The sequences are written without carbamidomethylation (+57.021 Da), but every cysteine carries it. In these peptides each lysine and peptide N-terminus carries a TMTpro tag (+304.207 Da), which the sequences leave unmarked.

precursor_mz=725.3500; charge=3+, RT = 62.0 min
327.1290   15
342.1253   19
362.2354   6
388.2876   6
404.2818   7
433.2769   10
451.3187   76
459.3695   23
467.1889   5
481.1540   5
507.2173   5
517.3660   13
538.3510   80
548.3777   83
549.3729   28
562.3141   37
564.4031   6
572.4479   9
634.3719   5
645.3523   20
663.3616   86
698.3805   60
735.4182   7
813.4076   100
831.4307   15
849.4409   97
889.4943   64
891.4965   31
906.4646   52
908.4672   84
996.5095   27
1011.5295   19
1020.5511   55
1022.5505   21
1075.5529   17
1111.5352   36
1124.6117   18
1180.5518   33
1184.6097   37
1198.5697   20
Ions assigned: 813.4076: y4+; 849.4409: b5+; 663.3616: b4+; 538.3510: y2+; 451.3187: y1+; 698.3805: y3+; 562.3141: b3+; 1111.5352: b7+; 1180.5518: b8-H2O+; 996.5095: b6+; 1198.5697: b8+; 645.3523: b4-H2O+; 831.4307: b5-H2O+; 433.2769: b2+; 362.2354: b1+; 481.1540: int. DSYD
ID: GAETWFDSYDCSK, firm
Modified residues: only the fixed ones
Error: -0.1 ppm
Matched intensity: 53%
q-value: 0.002
Protein match: Bis(monoacylglycero)phosphate synthase CLN5 (CLN5, O75503)
Residues: 221-233
Taxon: Homo sapiens

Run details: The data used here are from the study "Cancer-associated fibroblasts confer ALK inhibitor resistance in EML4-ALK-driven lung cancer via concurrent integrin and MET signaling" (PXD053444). The sample derives from Homo sapiens. Recorded for this sample: run type: fraction series; extract: whole proteome (no phospho-enrichment); tmt channels: vehicle (DMSO) or ALK inhibitor (AL1), monoculture or coculture with fibroblasts, 4 replicates each; fraction: 13. Proteolysis: trypsin. Data were collected on Q Exactive.